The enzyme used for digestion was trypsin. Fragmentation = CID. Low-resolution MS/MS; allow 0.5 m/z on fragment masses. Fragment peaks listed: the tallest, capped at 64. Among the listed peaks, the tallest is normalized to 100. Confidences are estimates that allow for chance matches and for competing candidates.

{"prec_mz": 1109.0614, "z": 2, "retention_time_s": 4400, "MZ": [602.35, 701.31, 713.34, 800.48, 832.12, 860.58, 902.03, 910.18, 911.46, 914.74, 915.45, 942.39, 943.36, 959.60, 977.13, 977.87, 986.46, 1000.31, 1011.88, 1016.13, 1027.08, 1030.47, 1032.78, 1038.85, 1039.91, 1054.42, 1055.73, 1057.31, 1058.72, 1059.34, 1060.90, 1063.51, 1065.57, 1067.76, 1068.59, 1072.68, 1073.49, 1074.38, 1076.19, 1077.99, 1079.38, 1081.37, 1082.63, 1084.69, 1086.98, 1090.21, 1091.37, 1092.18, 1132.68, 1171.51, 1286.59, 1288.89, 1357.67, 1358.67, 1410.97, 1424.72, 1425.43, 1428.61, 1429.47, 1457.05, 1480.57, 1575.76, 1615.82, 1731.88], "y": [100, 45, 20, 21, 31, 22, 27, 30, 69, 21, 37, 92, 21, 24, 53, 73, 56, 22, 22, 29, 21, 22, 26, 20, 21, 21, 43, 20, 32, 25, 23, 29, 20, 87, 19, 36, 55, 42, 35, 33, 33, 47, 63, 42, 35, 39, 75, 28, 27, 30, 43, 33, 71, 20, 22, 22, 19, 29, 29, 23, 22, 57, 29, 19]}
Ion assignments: y4 = 602.35 | y5 = 701.31 | y6 = 800.48 | y7 = 915.45 | y8 = 986.46 | y10 = 1171.51 | y11 = 1286.59 | y12 = 1357.67 | y13 = 1428.61 | y14 = 1575.76 | y16 = 1731.88 | y17++ = 910.18 | b9 = 860.58 | b17 = 1615.82 | y12 13C = 1358.67 | y13 13C = 1429.47
Best candidate: LLATSGVFAADNAADVVTYYR (confidence 99%)
Modifications: none
Chemical formula: C100H153N25O32
Calculated monoisotopic mass: 2216.1113 Da
Precursor error: -1.4 ppm
Backbone bonds with an ion: 12 of 20
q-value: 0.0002